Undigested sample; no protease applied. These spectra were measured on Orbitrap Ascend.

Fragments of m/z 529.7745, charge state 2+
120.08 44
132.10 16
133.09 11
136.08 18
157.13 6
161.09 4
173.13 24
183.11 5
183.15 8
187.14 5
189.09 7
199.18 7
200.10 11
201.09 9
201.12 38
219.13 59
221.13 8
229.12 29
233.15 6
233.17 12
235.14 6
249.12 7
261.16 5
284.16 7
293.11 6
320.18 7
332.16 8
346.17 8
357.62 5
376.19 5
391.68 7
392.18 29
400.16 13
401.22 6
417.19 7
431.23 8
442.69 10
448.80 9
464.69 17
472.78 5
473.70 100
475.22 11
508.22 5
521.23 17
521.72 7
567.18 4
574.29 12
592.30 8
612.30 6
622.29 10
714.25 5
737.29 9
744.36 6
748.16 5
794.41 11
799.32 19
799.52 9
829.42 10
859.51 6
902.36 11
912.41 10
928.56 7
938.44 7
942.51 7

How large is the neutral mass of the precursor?
The expression (m/z − 1.00728) × 2 evaluates to 1057.534 Da.

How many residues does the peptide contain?
Residue count: 9.

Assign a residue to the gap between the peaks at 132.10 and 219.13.
The gap comes to 87.03. The residue that fits is serine (S), residue mass 87.03.

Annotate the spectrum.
{"219.13": "y2", "120.08": "immonium F", "201.12": "a2", "392.18": "b3", "229.12": "b2", "136.08": "immonium Y", "132.10": "y1", "574.29": "b5-H2O", "320.18": "y3"}

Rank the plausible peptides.
VEYVTFTSI
Conf.: firm